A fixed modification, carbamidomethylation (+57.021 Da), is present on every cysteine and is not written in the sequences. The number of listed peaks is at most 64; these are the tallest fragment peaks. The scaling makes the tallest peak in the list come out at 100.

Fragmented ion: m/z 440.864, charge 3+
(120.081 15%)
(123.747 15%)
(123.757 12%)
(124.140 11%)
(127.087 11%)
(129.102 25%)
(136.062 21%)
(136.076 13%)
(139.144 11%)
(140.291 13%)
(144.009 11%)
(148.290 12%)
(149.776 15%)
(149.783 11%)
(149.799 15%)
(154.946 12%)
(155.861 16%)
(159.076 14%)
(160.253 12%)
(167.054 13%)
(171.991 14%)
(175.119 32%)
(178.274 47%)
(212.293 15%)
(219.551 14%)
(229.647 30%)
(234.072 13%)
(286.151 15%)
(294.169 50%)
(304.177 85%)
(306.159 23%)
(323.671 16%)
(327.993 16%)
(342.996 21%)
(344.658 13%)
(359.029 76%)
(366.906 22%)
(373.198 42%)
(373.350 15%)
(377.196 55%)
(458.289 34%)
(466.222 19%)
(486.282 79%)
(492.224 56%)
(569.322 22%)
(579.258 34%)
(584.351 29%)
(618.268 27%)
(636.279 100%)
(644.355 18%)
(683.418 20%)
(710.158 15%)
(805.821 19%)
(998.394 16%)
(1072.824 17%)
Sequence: RFS(ph)ITGSDAMR (confidence 0.95)
Formula: C51H86N17O20PS | Cleavages seen: 7 of 10 | Precursor neutral mass: 1319.570 Da
Assignments:
y1: 175.119
y2: 306.159
y3: 377.196
y4: 492.224
y5: 579.258
y6: 636.279
b2: 304.177
y6-H2O: 618.268
b3-H3PO4: 373.198
b4-H3PO4: 486.282
b5-H3PO4^2: 294.169
b6-H3PO4: 644.355
b9-NH3: 998.394
int. TG: 159.076
immonium F: 120.081

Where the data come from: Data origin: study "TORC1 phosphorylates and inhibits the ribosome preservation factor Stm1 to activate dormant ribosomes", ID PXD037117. Organisms in this study: Saccharomyces cerevisiae and Homo sapiens. For these measurements the instrument was Orbitrap Fusion Lumos.